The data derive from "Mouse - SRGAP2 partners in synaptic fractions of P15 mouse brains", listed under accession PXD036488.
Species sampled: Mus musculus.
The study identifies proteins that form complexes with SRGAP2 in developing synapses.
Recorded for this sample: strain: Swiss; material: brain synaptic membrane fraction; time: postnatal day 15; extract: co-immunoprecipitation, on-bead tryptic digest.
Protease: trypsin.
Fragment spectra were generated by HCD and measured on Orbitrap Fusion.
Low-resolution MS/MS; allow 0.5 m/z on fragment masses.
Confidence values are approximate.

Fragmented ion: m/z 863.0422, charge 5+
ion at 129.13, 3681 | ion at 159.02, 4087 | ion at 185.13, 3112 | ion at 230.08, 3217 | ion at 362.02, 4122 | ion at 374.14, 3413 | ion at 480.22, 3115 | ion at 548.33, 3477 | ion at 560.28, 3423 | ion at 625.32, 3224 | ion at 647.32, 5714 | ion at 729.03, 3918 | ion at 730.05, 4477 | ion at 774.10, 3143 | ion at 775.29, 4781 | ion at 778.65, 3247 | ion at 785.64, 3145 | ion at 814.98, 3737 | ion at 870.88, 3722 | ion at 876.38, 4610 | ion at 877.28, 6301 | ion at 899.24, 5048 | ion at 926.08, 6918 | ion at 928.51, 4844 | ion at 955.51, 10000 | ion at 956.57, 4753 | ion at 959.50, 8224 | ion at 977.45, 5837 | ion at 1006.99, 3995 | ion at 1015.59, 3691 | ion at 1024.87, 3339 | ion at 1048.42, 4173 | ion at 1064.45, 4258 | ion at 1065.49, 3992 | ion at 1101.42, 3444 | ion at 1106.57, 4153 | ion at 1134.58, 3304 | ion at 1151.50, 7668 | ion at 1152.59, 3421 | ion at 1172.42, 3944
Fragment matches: b18²⁺ = 959.50, y10 = 1151.50, y8 = 977.45, y5 = 647.32, y6 = 775.29, y7 = 876.38, y9 = 1064.45, imm W = 159.02, y4 = 560.28, y10 13C = 1152.59, y3 = 374.14, b12²⁺ = 625.32
Candidate peptides:
1) QSSGEKLMDGSEILSLLESARKPTEFIGGVSSTTQSWVQK (90%)
Modifications: none; Molecular formula: C186H304N50O65S; Mass error: +0.1 ppm; Cleavages seen: 10 of 39; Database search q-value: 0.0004; Order not shown by the fragments: Q1-E12, I13-E18, S19-V30, V38-K40